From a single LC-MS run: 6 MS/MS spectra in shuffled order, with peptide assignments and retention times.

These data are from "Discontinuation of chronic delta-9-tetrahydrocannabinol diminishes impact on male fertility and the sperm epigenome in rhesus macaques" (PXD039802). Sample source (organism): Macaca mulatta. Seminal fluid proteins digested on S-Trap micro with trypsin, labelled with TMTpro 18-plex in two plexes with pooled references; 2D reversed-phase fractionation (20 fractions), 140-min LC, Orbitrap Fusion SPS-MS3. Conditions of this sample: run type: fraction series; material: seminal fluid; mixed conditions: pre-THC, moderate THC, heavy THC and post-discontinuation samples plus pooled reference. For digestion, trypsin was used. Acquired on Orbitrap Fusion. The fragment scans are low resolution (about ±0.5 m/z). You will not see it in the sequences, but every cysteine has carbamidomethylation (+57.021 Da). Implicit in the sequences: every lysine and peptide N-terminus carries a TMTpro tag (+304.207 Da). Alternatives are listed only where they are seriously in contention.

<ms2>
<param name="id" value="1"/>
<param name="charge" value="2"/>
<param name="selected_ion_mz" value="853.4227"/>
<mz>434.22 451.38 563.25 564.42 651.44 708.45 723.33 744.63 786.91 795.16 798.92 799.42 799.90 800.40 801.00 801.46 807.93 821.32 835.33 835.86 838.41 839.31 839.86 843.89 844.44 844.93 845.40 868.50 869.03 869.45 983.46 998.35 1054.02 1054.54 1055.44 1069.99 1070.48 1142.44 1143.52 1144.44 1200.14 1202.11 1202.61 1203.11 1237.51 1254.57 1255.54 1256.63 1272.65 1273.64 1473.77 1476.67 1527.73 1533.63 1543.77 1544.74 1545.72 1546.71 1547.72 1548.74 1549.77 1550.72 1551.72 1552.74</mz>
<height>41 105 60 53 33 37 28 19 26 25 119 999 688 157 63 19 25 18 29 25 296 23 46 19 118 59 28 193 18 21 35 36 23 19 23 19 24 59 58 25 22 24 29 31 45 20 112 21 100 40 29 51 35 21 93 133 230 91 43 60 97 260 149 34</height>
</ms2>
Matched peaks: y1 +K (451.38); y2 +L (564.42); y3 +S (651.44); y4 +G (708.45); y5 +C (868.50); y6 +D (983.46); y8 +EC (1272.65); b1 +E (434.22); b3 +EC (723.33); b4 +D (838.41); b5 +C (998.35); b6 +G (1055.44); b7 +S (1142.44); b8 +L (1255.54); y8-H2O (1254.57); b8-H2O (1237.51); precursor-H2O^2 (844.44); b4 isotope (839.31); b8 isotope (1256.63); y8 isotope (1273.64)
Ranking: {"EECDCGSLK": "firm, 99%"}
RT: 44.9 min

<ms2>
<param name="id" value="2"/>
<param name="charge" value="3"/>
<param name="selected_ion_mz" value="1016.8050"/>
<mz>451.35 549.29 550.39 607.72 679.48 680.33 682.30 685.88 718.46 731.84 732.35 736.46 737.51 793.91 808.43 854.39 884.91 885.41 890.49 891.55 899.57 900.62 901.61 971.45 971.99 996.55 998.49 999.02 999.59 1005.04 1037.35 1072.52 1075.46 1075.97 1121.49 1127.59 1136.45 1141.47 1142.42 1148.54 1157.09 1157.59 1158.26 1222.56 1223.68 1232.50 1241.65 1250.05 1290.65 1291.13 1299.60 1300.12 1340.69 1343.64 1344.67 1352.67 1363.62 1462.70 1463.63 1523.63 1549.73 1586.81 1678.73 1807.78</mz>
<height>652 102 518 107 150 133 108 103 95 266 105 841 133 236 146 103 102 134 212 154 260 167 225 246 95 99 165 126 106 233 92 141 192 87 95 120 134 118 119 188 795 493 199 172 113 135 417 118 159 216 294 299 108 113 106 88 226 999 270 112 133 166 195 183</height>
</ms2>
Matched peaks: y1 +K (451.35); y2 +V (550.39); y3 +E (679.48); y4 +G (736.46); y5 +Y (899.57); y7 +NN (1127.59); y9 +GG (1241.65); y10^2 +E (685.88); y12 +SE (1586.81); y12^2 (793.91); y17^2 (1121.49); b2 +ED (549.29); b5 +TGT (808.43); b6 +Y (971.45); b7 +T (1072.52); b8 +C (1232.50); b9 +M (1363.62); b10 +V (1462.70); b11 +S (1549.73); b12 +E (1678.73); b13 +E (1807.78); b17^2 (1075.46); b18^2 +Y (1157.09); b20^2 +GE (1250.05); y4-H2O (718.46); y6-NH3 (996.55); y10-H2O (1352.67); b21-H2O^2 (1290.65); y4 isotope (737.51); y5 isotope (900.62); b10 isotope (1463.63)
Ranking: {"EDTGTYTCMVSEEGGNNYGEVK": "firm, 99%"}
RT: 74.7 min

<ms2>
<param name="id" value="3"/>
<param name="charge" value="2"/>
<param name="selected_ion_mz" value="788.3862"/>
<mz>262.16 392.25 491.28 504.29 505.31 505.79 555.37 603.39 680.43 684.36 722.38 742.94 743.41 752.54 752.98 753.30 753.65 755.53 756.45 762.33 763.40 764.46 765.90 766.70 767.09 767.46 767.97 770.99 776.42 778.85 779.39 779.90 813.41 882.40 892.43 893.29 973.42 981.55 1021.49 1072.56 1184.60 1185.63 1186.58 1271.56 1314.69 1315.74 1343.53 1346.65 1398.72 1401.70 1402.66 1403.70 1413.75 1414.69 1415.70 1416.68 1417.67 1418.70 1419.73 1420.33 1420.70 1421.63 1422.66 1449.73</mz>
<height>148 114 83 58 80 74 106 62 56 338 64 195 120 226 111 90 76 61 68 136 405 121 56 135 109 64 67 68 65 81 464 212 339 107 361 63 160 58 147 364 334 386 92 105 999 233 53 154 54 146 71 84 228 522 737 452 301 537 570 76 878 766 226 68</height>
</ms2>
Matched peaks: y2 +SR (262.16); y4 +IE (504.29); y5 +V (603.39); y6 +C (763.40); y7 +E (892.43); y8 +E (1021.49); y9 +Y (1184.60); b1 +S (392.25); b2 +Y (555.37); b3 +E (684.36); b4 +E (813.41); b5 +C (973.42); b6 +V (1072.56); b7 +I (1185.63); b8 +E (1314.69); b9 +S (1401.70); precursor-H2O^2 (779.39); y6 isotope (764.46); y7 isotope (893.29); b7 isotope (1186.58); b8 isotope (1315.74); b9 isotope (1402.66)
Ranking: {"SYEECVIESR": "firm, 99%"}
RT: 53.8 min

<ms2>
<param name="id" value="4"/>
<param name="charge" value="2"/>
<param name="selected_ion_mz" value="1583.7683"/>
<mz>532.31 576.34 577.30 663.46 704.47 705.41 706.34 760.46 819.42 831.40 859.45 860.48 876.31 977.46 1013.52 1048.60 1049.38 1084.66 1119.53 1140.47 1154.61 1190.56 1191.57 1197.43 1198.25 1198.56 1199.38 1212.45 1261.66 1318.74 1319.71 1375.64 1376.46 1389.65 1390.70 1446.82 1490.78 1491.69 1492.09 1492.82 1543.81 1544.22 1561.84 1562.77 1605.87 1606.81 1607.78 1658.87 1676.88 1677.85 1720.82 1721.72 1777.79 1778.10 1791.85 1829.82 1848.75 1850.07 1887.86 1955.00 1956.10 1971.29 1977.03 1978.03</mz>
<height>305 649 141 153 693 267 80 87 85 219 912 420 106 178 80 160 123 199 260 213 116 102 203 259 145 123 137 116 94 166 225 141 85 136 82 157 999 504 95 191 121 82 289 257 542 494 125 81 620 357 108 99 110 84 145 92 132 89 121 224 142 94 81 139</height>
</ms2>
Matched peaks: y4 (532.31); y6 +GD (704.47); y7 +D (819.42); y9 +TG (977.46); y10 +A (1048.60); y11 +A (1119.53); y12 +A (1190.56); y13 +A (1261.66); y14 +G (1318.74); y15 +A (1389.65); y16 +T (1490.78); y17 +D (1605.87); y18 +D (1720.82); y19 +A (1791.85); y20 +Y (1955.00); y25^2 (1154.61); b3 +VGD (576.34); b4 +S (663.46); b5 +P (760.46); b6 +V (859.45); b9 +PGA (1084.66); b12 +GAY (1375.64); b13 +A (1446.82); b14 +D (1561.84); b15 +D (1676.88); b16 +T (1777.79); b19 +AGA (1977.03); b14-H2O (1543.81); b15-H2O (1658.87); b18-H2O (1887.86); b3 isotope (577.30); y6 isotope (705.41); b6 isotope (860.48); b12 isotope (1376.46); y15 isotope (1390.70); y16 isotope (1491.69); b14 isotope (1562.77); y17 isotope (1606.81); b15 isotope (1677.85); y18 isotope (1721.72); y20 isotope (1956.10)
Ranking: {"VGDSPVPGAGAYADDTAGAAAATGDGDILMR": "firm, 99%"}
RT: 92.9 min

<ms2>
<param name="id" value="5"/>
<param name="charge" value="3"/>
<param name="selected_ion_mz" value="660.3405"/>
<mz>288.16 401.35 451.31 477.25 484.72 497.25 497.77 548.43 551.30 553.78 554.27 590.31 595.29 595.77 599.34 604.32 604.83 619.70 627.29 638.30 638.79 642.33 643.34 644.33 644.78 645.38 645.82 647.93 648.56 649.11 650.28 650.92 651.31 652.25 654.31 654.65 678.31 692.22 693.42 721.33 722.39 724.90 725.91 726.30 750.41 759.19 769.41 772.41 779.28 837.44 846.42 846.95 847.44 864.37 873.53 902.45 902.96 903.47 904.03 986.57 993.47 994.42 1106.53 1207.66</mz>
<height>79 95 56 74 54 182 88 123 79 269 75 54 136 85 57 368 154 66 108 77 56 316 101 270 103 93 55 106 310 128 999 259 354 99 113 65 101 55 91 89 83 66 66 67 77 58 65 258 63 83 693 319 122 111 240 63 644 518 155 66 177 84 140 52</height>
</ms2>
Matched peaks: y2 +IR (288.16); y3 +L (401.35); y5 +DQ (644.33); y6 +Q (772.41); y7 +T (873.53); y8 +L (986.57); b3 +DEE (678.31); b4 +W (864.37); b5 +E (993.47); b5^2 (497.25); b6 +L (1106.53); b6^2 (553.78); b7 +T (1207.66); b7^2 (604.32); b9^2 +QD (725.91); b12^2 +QLI (902.96); y5-NH3 (627.29); y8-H2O^2 (484.72); y10-H2O^2 (642.33); b7-H2O^2 (595.29); b11-H2O^2 (837.44); a3 (650.28); b11^2 or b4-H2O (846.42); precursor-H2O^3 (654.31); b5 isotope (994.42)
Ranking: {"DEEWELTQDQLIR": "firm, 99%"}
RT: 87.2 min

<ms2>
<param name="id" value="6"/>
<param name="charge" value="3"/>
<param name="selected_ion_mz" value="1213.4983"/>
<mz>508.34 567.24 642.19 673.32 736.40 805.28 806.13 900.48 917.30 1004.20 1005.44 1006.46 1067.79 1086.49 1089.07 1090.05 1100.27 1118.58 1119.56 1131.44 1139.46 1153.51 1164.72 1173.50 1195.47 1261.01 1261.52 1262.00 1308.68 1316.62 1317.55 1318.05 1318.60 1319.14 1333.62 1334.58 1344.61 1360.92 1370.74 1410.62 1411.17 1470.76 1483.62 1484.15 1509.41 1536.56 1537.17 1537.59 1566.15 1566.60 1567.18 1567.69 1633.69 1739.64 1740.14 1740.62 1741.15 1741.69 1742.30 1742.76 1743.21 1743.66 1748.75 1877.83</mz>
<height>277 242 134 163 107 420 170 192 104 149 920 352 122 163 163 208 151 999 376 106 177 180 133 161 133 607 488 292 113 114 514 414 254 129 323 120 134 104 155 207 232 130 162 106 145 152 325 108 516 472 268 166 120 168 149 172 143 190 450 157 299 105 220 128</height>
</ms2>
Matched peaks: y2 +GK (508.34); y5 +NYD (900.48); y7 +GE (1086.49); y8 +S (1173.50); y9 +C (1333.62); y10 +H (1470.76); y15^2 (1067.79); y18^2 +PEC (1261.01); y19^2 +I (1317.55); y20^3 +D (917.30); y22^2 +YC (1536.56); b2 +FD (567.24); b5 +YCD (1005.44); b6 +I (1118.58); b8 +PE (1344.61); b10 +CE (1633.69); b11 +D (1748.75); b12 +E (1877.83); b15^2 +CMH (1153.51); b22^2 (1566.15); y19-H2O^2 (1308.68); y9-NH3 or a8 (1316.62); b5 isotope (1006.46); b6 isotope (1119.56); y9 isotope (1334.58)
Ranking: {"FDYCDIPECEDECMHCSGENYDGK": "firm, 99%"}
RT: 79.3 min